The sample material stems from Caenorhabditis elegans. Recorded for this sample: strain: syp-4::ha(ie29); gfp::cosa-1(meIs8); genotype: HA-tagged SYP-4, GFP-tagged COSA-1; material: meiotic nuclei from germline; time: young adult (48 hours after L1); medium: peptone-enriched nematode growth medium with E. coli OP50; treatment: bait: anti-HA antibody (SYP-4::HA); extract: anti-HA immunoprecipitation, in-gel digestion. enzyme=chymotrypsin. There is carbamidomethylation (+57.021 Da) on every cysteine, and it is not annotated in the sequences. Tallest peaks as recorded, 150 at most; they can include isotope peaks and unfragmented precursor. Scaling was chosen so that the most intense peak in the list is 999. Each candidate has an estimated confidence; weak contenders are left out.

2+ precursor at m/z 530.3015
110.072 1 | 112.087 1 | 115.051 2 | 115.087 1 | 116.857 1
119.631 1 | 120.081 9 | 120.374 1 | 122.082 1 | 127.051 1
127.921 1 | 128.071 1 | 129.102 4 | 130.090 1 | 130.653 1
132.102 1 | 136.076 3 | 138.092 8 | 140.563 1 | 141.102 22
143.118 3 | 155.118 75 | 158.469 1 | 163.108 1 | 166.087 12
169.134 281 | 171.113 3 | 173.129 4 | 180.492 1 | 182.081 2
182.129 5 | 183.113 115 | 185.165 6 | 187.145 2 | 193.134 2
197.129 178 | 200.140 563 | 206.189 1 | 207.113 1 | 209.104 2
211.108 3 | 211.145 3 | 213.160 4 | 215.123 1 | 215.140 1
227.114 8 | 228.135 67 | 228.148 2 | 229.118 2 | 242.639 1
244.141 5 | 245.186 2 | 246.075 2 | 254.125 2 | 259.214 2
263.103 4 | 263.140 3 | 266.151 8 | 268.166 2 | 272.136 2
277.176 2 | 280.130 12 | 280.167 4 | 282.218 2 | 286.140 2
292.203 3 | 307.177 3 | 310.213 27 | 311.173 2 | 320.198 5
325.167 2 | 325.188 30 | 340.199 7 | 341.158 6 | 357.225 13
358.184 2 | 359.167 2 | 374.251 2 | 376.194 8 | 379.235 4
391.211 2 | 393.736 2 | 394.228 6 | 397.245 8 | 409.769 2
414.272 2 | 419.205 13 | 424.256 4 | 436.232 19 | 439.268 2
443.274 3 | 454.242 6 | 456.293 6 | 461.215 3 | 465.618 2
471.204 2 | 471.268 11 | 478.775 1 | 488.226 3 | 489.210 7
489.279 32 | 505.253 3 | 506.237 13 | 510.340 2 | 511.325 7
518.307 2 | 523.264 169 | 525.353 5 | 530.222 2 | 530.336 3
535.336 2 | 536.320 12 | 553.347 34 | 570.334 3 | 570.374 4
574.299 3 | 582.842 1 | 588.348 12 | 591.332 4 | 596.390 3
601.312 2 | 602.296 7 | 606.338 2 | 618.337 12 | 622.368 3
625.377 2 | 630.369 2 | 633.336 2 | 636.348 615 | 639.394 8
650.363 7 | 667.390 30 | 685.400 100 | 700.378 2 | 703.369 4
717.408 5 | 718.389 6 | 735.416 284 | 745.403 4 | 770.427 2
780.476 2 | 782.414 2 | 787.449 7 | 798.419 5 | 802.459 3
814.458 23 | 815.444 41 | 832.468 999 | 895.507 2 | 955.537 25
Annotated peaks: 166.09 [y_1+ +F]; 280.13 [y_2+ +N]; 436.23 [y_3+ +R]; 523.26 [y_4+ +S]; 636.35 [y_5+ +I]; 735.42 [y_6+ +V]; 832.47 [y_7+ +P]; 228.14 [b_2+ +NL]; 325.19 [b_3+ +P]; 424.26 [b_4+ +V]; 780.48 [b_7+ +ISR]; 263.10 [y_2-NH3+]; 419.21 [y_3-NH3+]; 505.25 [y_4-H2O+]; 506.24 [y_4-NH3+]; 618.34 [y_5-H2O+]; 717.41 [y_6-H2O+]; 718.39 [y_6-NH3+]; 814.46 [y_7-H2O+]; 815.44 [y_7-NH3+]; 211.11 [b_2-NH3+]; 307.18 [b_3-H2O+]; 200.14 [a_2+]; 169.13 [internal PV-CO]; 185.17 [internal VI-CO]; 197.13 [internal PV]; 211.15 [internal LP]; 213.16 [internal VI]; 244.14 [internal SR]; 310.21 [internal LPV]; 357.23 [internal ISR]; 358.18 [internal SRN]; 397.25 [internal PVIS]; 456.29 [internal VISR]; 471.27 [internal ISRN]; 553.35 [internal PVISR]; 667.39 [internal PVISRN]; 112.09 [R-NH3 immonium]; 120.08 [F immonium]
Leading candidate: NLPVISRNF
Assignment confidence: firm
PTMs: none; Elemental formula: C48H78N14O13; Calculated monoisotopic mass: 1058.5873 Da; Mass error: +1.1 ppm; Protein: Large ribosomal subunit protein eL6 (rpl-6, P47991); Protein positions: 6-14; Specificity: one end was not made by the enzyme; Residues the ladder does not order: N1-L2